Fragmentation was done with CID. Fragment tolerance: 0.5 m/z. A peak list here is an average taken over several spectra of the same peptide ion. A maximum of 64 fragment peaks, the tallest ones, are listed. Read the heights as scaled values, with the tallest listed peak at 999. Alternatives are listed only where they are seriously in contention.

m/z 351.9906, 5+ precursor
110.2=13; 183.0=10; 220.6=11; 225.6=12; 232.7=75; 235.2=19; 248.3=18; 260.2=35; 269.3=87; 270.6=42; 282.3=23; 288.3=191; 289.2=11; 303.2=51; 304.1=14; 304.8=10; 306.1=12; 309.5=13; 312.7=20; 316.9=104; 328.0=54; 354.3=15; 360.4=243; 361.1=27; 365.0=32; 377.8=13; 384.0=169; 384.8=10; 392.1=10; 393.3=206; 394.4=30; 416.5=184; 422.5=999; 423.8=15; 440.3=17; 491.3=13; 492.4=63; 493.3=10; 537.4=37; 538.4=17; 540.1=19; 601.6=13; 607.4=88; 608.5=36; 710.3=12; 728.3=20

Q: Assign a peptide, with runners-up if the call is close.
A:
1) [+229.1629]-YVDAPHHAVPHGAR (99%)

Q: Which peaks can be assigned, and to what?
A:
* 269.3 = y5²⁺
* 282.3 = y8³⁺
* 303.2 = y3
* 328.0 = y9³⁺
* 360.4 = y10³⁺
* 384.0 = y11³⁺
* 393.3 = b1
* 394.4 = b1 13C
* 416.5 = y12-H2O³⁺
* 422.5 = y12³⁺ or y8²⁺
* 492.4 = b2
* 493.3 = b2 13C
* 537.4 = y5
* 538.4 = y5 13C
* 607.4 = b3
* 608.5 = b3 13C

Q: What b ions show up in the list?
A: b1, b2 and b3.

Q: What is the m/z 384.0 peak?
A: Assignment for m/z 384.0: y11³⁺, i.e. the last 11 residues (APHHAVPHGAR), charge 3+.